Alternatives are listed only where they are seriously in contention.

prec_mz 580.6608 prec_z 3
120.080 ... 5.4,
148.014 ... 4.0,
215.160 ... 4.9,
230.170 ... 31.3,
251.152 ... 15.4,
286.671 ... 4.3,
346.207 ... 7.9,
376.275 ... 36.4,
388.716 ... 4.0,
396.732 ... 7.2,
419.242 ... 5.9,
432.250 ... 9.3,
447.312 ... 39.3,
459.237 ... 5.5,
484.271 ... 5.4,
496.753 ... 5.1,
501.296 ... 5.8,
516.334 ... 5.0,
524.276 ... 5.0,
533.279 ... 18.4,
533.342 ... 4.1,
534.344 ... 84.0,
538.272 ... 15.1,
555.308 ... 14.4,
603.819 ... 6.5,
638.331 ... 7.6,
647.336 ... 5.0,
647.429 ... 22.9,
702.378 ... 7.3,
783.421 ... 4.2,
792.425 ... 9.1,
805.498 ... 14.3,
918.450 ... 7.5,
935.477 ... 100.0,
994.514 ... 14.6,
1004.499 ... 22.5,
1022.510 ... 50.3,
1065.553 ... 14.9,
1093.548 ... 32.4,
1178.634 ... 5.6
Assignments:
- 376.28: y1
- 447.31: y2
- 534.34: y3
- 647.43: y4
- 805.50: y6
- 501.30: b2
- 251.15: b2(2+)
- 286.67: b3(2+)
- 935.48: b6
- 1022.51: b7
- 1093.55: b8
- 603.82: b9(2+)
- 647.34: b10(2+)
- 516.33: y3-H2O
- 484.27: b2-NH3
- 555.31: b3-NH3
- 702.38: b4-NH3
- 918.45: b6-NH3
- 459.24: b6-H2O(2+)
- 1004.50: b7-H2O
- 538.27: b8-H2O(2+)
- 638.33: b10-H2O(2+)
- 994.51: a7
- 1065.55: a8
- 120.08: Imm-F
- 230.17: tag ion
Likeliest peptide: [TMT6plex]-RDAFTDSALSAK[TMT6plex]
Estimated probability: 99%
Alternatives: none close
PTMs: a TMT 6/10/11-plex tag on the N-terminus and a TMT 6/10/11-plex tag on K12
Precursor error: -0.8 ppm
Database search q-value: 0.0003
Protein's organism: Mus musculus

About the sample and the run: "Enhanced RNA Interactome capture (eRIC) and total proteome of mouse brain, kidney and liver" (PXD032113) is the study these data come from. Sample species: Mus musculus. Ex vivo enhanced RNA interactome capture (eRIC) was used to define the RNA-bound proteomes of mouse brain, kidney and liver, comparing UV-crosslinked organ cryosections with non-crosslinked controls and with the total proteome input. Conditions of this sample: strain: C57BL/6J; genotype: wild type. Proteolysis: trypsin. Mass spectrometer: Orbitrap Fusion Lumos.